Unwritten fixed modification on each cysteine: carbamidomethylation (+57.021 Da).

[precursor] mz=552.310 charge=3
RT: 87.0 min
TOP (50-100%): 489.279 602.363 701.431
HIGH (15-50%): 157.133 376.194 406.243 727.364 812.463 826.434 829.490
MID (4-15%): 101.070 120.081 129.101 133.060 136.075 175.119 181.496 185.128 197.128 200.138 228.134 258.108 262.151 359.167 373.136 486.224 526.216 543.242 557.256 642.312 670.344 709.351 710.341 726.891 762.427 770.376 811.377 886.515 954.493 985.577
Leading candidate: ALQEDLGVQVLLNSR - 99%
Modifications: none; Formula: C71H123N21O24; Calculated monoisotopic mass: 1653.9050 Da; Intensity explained: 88%; Backbone bonds with an ion: 11 of 14; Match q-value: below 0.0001; Measured neutral mass: 1653.908 Da; Stretches of unproven order: A1-L2, Q3-D5
Annotated peaks: [(101.07, "immonium Q"), (157.13, "a2"), (175.12, "y1"), (185.13, "b2"), (200.14, "VQ-CO internal"), (228.13, "VQ internal"), (258.11, "QE internal"), (262.15, "y2"), (359.17, "y3-NH3"), (373.14, "QED internal"), (376.19, "y3"), (406.24, "y7-H2O^2"), (486.22, "LQED internal"), (489.28, "y4"), (557.26, "b5"), (602.36, "y5"), (670.34, "b6"), (701.43, "y6"), (709.35, "b7-H2O"), (710.34, "b7-NH3"), (726.89, "y13-H2O^2"), (727.36, "b7"), (812.46, "y7-NH3"), (826.43, "b8"), (829.49, "y7"), (954.49, "b9"), (985.58, "y9")]

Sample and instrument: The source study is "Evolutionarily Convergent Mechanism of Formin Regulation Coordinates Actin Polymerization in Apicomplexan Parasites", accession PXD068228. Source organism: Toxoplasma gondii ME49. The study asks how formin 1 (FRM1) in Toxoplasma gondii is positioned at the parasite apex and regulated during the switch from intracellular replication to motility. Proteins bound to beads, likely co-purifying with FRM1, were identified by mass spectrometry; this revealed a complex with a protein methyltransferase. Recorded for this sample: strain: ME49; extract: in-gel tryptic digest. Digestion enzyme: trypsin. Data were collected on Orbitrap Eclipse.